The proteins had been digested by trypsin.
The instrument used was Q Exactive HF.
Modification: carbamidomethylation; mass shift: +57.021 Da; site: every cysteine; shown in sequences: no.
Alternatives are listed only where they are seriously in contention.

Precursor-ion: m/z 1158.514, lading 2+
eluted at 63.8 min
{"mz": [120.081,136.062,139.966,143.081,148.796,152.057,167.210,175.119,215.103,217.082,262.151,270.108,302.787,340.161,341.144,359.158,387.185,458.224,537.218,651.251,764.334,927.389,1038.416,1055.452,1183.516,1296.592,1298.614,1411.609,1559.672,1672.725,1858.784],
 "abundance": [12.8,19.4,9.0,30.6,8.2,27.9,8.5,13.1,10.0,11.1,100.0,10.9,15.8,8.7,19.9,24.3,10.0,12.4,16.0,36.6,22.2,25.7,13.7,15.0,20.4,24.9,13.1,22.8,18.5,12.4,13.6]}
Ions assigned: 120.081 [immonium F], 143.081 [b2], 175.119 [y1], 215.103 [DV internal], 217.082 [TD internal], 262.151 [y2], 341.144 [b4-H2O], 359.158 [b4], 387.185 [ATDV internal], 458.224 [b5], 537.218 [y4], 651.251 [y5], 764.334 [y6], 927.389 [y7], 1038.416 [y8-NH3], 1055.452 [y8], 1183.516 [y9], 1296.592 [y10], 1411.609 [y11], 1672.725 [y13], 1858.784 [y15]
Peptide: AATDVDANFDLQQYLNCDSR
Match confidence: 99%
Modified residues: only the fixed ones; Calculated monoisotopic mass: 2315.0124 Da; Explained intensity: 77%; Bonds covered: 14 of 19; Source protein: Putative 1,3-beta-glucanosyltransferase (PROFUN_10830, A0A2P6NCR3); Peptide ends: one end was not made by the enzyme; Residues whose order the peaks leave open: T3-D4, D6-A7, N8-F9, C17-D18